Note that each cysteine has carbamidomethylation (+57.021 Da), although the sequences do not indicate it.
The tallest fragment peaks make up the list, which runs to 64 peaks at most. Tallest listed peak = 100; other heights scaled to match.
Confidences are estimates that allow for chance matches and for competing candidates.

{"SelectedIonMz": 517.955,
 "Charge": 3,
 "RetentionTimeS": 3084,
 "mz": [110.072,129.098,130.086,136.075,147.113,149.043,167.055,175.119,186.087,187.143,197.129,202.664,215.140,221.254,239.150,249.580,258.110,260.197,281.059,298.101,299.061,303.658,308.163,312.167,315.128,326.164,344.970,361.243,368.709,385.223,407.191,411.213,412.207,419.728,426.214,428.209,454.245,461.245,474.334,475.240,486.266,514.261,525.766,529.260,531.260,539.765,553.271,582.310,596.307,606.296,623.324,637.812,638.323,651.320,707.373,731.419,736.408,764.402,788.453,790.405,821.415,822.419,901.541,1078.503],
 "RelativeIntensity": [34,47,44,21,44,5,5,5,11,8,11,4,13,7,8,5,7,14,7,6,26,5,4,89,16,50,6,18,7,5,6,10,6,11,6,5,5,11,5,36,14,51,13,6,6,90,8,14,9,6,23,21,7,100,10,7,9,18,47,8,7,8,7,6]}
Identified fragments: 147.113 = y1, 260.197 = y2, 361.243 = y3, 474.334 = y4, 731.419 = y6, 788.453 = y7, 901.541 = y8, 385.223 = b3, 514.261 = b4, 651.320 = b5, 326.164 = b5++, 764.402 = b6, 821.415 = b7, 411.213 = b7++, 475.240 = b8++, 539.765 = b9++, 596.307 = b10++, 130.086 = y1-NH3, 239.150 = b2-NH3, 531.260 = b9-NH3++, 638.323 = b11-NH3++, 486.266 = a4, 623.324 = a5, 736.408 = a6, 186.087 = internal GQ, 187.143 = internal IT-CO, 197.129 = internal IT-H2O, 215.140 = internal IT, 258.110 = internal QE, 315.128 = internal GQE, 110.072 = immonium H, 822.419 = b7 13C
Proposed sequence: VREEHIGQEITLK (0.99)
Modified residues: none
Formula: C67H114N20O22
Intensity explained: 65%
Backbone bonds with an ion: 10 of 12
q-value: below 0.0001
Protein: Aspartate--tRNA ligase (aspS, Q04I59)
Location: 10-22
Measured neutral mass: 1550.843 Da
Order not shown by the fragments: V1-E3

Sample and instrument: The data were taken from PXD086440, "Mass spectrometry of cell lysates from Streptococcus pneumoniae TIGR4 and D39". Organisms in this study: Streptococcus pneumoniae TIGR4 and Streptococcus pneumoniae D39. Sample details: strain: D39; genotype: wild type; material: cell lysate; extract: size-exclusion fractions 4-5, >10 kDa, SDS-PAGE band. Proteins were proteolysed with trypsin. MS used: Q Exactive HF.